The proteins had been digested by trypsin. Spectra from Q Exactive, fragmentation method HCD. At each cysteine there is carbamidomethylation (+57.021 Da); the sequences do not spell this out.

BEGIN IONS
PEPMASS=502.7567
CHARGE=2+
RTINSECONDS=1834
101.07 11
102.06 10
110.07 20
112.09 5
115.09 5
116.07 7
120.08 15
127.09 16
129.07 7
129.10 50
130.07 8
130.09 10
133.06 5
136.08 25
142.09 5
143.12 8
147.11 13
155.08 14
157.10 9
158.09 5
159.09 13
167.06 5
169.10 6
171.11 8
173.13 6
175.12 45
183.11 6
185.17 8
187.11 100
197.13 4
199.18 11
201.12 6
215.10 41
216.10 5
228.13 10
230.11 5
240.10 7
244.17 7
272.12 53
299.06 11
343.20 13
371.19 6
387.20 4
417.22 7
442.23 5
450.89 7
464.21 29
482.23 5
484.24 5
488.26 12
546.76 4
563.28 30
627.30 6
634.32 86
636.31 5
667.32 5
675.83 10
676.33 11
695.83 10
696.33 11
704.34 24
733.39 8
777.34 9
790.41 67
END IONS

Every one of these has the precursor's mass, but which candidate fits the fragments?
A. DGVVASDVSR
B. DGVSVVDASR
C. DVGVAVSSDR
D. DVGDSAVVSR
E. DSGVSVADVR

It is C, DVGVAVSSDR. Counting the matched b and y ions gives 7 for A, 3 for B, 10 for C, 5 for D and 1 for E.

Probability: 99%
Assigned peaks:
mz,ion
112.09,imm(R-NH3)
129.10,int VG-CO
143.12,int VA-CO
157.10,int VG
158.09,y1-NH3
171.11,int VA
175.12,y1
187.11,a2
215.10,b2
228.13,int GVA
272.12,b3
343.20,a4
371.19,b4
442.23,b5
464.21,y4
563.28,y5
634.32,y6
733.39,y7
790.41,y8